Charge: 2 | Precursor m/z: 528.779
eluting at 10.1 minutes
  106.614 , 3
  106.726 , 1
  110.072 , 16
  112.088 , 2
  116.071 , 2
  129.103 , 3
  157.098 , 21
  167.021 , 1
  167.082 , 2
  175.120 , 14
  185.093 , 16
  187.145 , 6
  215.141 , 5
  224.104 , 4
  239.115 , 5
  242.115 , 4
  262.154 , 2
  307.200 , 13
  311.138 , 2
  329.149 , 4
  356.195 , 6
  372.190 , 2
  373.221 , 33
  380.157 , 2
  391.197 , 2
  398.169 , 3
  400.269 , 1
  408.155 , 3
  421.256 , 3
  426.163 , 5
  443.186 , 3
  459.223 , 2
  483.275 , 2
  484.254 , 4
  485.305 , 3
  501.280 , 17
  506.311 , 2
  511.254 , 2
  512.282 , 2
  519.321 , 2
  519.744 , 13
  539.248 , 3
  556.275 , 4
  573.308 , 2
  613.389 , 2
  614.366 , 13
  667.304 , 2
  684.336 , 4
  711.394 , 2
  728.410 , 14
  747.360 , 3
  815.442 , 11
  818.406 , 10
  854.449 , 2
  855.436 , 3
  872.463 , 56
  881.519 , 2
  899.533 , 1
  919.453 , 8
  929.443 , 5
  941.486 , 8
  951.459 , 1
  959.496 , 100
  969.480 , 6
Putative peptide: PSGSNLQPTR (99%)
Modifications: none
Calculated monoisotopic mass: 1055.5360 Da
Matched intensity: 71%
Backbone bonds with an ion: 8 of 9
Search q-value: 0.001
Specificity: one end was not made by the enzyme
What each peak is: 959.50 -> y(9) | 872.46 -> y(8) | 373.22 -> y(3) | 157.10 -> a(2) | 501.28 -> y(4) | 185.09 -> b(2) | 175.12 -> y(1) | 728.41 -> y(6) | 614.37 -> y(5) | 815.44 -> y(7) | 941.49 -> y(9)-H2O | 356.20 -> y(3)-NH3 | 426.16 -> b(5)-NH3 | 556.28 -> b(6) | 224.10 -> b(3)-H2O | 242.12 -> b(3) | 329.15 -> b(4) | 684.34 -> b(7) | 484.25 -> y(4)-NH3 | 443.19 -> b(5) | 539.25 -> b(6)-NH3 | 855.44 -> y(8)-NH3 | 167.08 -> b(2)-H2O | 667.30 -> b(7)-NH3 | 854.45 -> y(8)-H2O | 311.14 -> b(4)-H2O | 372.19 -> GSNL internal | 112.09 -> R-NH3 immonium

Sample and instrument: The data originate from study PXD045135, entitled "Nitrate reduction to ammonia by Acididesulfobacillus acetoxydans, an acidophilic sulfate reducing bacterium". organism=Acididesulfobacillus acetoxydans. The sample: strain: DSM 29876; material: cells; medium: anoxic basal medium with glycerol and yeast extract; time: mid-exponential phase; treatment: nitrate as electron acceptor (20 mM nitrate). The peptides come from proteins digested with trypsin. Instrument and fragmentation method: Orbitrap Exploris 480, HCD.